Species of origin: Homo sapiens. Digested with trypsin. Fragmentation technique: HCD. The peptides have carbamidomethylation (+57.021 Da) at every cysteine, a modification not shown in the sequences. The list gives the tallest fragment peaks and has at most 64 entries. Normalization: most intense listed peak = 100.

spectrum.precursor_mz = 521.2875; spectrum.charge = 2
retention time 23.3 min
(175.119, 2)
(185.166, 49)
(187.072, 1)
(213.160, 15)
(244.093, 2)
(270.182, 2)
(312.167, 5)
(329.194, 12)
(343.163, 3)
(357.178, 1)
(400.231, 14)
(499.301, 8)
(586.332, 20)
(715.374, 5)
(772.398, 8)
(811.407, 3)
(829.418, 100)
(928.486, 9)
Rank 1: IVGGQ[Deamidated]SVAPGR
Certainty: 0.99
Other contenders: none in contention
Modifications: deamidation on Q5; Chemical formula: C44H76N14O15; Calculated monoisotopic mass: 1040.5615 Da; Precursor mass error: -1.0 ppm; Share of listed intensity explained: 100%; Protein: Transmembrane protease serine 5 (TMPRSS5, Q9H3S3); Organism: Homo sapiens; Order not fixed by the main ion series: P9-G10
Fragment ions:
| m/z | ion |
|---|---|
| 829.42 | y9 |
| 185.17 | a2 |
| 586.33 | y6 |
| 213.16 | b2 |
| 400.23 | y4 |
| 329.19 | y3 |
| 928.49 | y10 |
| 499.30 | y5 |
| 772.40 | y8 |
| 312.17 | y3-NH3 |
| 715.37 | y7 |
| 343.16 | internal VGGQ[Deamidated] |
| 811.41 | y9-H2O |
| 244.09 | internal GGQ[Deamidated] |
| 175.12 | y1 |
| 270.18 | b3 |
| 187.07 | internal GQ[Deamidated] |